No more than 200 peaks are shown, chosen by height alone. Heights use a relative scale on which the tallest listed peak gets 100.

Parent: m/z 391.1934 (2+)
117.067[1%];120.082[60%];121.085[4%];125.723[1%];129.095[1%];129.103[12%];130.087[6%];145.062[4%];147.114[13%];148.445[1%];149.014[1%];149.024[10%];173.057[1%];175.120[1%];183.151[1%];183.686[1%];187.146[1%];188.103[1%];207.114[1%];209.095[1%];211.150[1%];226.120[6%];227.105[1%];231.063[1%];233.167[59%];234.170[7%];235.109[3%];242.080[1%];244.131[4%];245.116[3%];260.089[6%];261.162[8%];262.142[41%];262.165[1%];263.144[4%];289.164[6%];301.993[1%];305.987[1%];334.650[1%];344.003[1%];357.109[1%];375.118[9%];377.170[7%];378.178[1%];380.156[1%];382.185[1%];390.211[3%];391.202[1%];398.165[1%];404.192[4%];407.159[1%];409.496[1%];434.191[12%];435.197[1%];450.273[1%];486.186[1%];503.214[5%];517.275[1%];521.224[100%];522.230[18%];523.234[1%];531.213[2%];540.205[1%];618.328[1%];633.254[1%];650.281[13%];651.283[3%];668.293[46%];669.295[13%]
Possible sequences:
1) LFSGDDK (99%)
Theoretical neutral mass: 780.3654 Da; Precursor error: +8.8 ppm; Intensity explained: 90%; Protein's organism: Homo sapiens
Peak identities: internal SG-CO = 117.067; imm. F = 120.082; imm. F 13C = 121.085; y1-H2O = 129.103; y1-NH3 = 130.087; internal SG = 145.062; y1 = 147.114; internal GD = 173.057; internal FS-CO = 207.114; internal DD = 231.063; a2 = 233.167; a2 13C = 234.170; internal FS = 235.109; internal SGD-H2O = 242.080; y2-H2O = 244.131; y2-NH3 = 245.116; internal SGD = 260.089; b2 = 261.162; y2 = 262.142; b2 13C = 262.165; y2 13C = 263.144; y6++ = 334.650; internal SGDD = 375.118; y3 = 377.170; prec-H2O++ = 382.185; internal FSGD = 407.159; y4 = 434.191; y4 13C = 435.197; y5-H2O = 503.214; y5 = 521.224; y5 13C = 522.230; y5 13C2 = 523.234; y6-H2O = 650.281; y6-H2O 13C = 651.283; y6 = 668.293; y6 13C = 669.295

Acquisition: Organism of origin: Homo sapiens. The digesting enzyme was trypsin. Fragmentation technique: HCD.